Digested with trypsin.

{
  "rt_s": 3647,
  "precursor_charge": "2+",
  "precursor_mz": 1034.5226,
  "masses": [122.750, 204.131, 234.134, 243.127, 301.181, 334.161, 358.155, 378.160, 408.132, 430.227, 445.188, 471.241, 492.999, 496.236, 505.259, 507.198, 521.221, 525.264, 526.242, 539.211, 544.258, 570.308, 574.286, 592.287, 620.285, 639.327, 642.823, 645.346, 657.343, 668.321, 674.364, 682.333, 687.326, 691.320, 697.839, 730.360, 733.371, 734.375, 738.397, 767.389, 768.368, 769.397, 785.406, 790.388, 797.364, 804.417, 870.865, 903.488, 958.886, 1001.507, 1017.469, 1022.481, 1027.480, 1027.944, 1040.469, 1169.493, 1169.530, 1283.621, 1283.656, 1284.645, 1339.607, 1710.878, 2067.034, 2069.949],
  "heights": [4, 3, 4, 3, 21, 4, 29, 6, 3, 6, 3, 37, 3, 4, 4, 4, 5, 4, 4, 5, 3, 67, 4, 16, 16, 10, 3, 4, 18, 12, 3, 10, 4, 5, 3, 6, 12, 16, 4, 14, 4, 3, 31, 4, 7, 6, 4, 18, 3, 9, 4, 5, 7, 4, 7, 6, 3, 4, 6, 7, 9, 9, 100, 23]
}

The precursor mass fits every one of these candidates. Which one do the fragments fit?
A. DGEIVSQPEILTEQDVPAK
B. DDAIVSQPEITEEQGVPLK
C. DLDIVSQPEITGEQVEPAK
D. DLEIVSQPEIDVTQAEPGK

The answer is DLEIVSQPEIDVTQAEPGK, option D.

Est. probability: 99%
Matched peaks: 204.131 [y2]; 301.181 [y3]; 358.155 [b3]; 430.227 [y4]; 471.241 [b4]; 570.308 [b5]; 639.327 [b6-H2O]; 657.343 [b6]; 697.839 [y13-NH3 2+]; 730.360 [y7]; 767.389 [b7-H2O]; 768.368 [b7-NH3]; 785.406 [b7]; 790.388 [y15-H2O 2+]; 1283.656 [y12]; 1710.878 [y16]